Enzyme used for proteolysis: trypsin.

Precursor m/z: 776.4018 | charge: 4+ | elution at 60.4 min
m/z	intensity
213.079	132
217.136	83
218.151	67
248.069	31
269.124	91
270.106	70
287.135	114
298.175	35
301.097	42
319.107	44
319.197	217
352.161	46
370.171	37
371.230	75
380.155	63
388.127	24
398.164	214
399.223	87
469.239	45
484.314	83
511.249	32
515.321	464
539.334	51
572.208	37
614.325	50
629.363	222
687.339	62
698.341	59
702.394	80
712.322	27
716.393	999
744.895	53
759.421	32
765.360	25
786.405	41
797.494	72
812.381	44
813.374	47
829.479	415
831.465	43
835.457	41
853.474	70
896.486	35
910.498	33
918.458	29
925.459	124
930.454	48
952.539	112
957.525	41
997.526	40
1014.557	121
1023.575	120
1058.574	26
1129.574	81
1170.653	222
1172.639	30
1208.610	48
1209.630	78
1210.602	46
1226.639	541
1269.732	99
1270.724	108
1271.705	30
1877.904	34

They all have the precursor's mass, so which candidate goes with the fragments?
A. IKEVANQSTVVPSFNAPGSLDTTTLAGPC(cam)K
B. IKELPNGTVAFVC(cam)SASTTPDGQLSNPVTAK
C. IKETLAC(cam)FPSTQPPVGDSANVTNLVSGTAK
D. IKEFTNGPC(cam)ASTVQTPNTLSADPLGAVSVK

Result: B, IKELPNGTVAFVC(cam)SASTTPDGQLSNPVTAK.

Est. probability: 0.99
Peak identities: y2 = 218.15, internal-C(cam)S = 248.07, internal-PNG = 269.12, internal-PDG = 270.11, internal-PVT = 298.18, internal-C(cam)SA-H2O = 301.10, internal-C(cam)SA = 319.11, y3 = 319.20, internal-PNGT = 370.17, b3 = 371.23, internal-PNGTV = 469.24, b4 = 484.31, internal-PDGQL = 511.25, y5 = 515.32, y6 = 629.36, y7 = 716.39, y8 = 829.48, b8-H2O = 835.46, b8 = 853.47, b18-NH3²⁺ = 930.45, b9 = 952.54, y9 = 957.53, y10-NH3 = 997.53, y10 = 1014.56, b10 = 1023.58, y11 = 1129.57, b11 = 1170.65, y12-H2O = 1208.61, y12-NH3 = 1209.63, y12 = 1226.64, b12 = 1269.73, b12 isotope = 1270.72